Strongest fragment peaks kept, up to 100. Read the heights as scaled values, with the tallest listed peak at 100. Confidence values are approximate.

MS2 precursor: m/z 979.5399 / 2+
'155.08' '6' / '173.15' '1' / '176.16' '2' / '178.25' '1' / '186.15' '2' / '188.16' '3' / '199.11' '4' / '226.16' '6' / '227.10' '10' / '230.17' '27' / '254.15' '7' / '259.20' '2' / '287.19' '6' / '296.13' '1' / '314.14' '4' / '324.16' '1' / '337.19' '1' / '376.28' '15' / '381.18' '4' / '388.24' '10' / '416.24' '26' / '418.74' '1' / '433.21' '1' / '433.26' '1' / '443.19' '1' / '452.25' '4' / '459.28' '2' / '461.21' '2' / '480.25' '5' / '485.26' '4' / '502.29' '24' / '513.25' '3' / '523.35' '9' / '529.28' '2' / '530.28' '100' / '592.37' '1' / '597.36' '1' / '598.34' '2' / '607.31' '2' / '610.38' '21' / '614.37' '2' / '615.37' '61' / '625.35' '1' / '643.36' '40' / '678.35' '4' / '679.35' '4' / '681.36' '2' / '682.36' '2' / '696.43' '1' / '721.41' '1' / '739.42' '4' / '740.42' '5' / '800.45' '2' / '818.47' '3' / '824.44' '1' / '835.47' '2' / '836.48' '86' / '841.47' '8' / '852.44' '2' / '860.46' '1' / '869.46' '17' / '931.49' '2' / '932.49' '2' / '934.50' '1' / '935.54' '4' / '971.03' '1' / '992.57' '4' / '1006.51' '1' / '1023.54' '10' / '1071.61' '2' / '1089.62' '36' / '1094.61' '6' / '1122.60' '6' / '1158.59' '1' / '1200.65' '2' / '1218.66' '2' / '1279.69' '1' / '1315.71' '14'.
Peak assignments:
376.28 y1
523.35 y2
610.38 y3
739.42 y4
836.48 y5
935.54 y6
992.57 y7
1089.62 y8
1218.66 y9
1315.71 y10
287.19 b1
416.24 b2
530.28 b3
643.36 b4
740.42 b5
869.46 b6
1023.54 b8
1122.60 b9
592.37 y3-H2O
721.41 y4-H2O
818.47 y5-H2O
1071.61 y8-H2O
1200.65 y9-H2O
513.25 b3-NH3
625.35 b4-H2O
852.44 b6-NH3
1006.51 b8-NH3
259.20 a1
388.24 a2
502.29 a3
615.37 a4
841.47 a6
1094.61 a9
971.03 precursor-NH3 2+
155.08 PG internal
199.11 PE-CO internal
227.10 PE internal
254.15 PGV internal
296.13 PES-H2O internal
314.14 PES internal
324.16 PEP internal
381.18 PEPG internal
461.21 PESF internal
480.25 PEPGV internal
230.17 intact tag
Call: [TMT6plex]-GENIPEPGVPESFK[TMT6plex] (0.99)
Mods: a TMT 6/10/11-plex tag on the N-terminus and a TMT 6/10/11-plex tag on K14
Calculated mass: 1957.0562 Da
Matched intensity: 90%
Bond coverage: 13 of 13
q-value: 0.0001
Taxon: Desulfitobacterium hafniense

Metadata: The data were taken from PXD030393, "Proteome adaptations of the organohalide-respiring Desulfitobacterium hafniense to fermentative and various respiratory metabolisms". Organism of origin: Desulfitobacterium hafniense DCB-2. Experimental condition: strain: DCB-2; material: cells; extract: OFF-Gel peptide fraction; fraction: 01. Digestion of the proteins employed trypsin. Acquired on Orbitrap Fusion Lumos with HCD.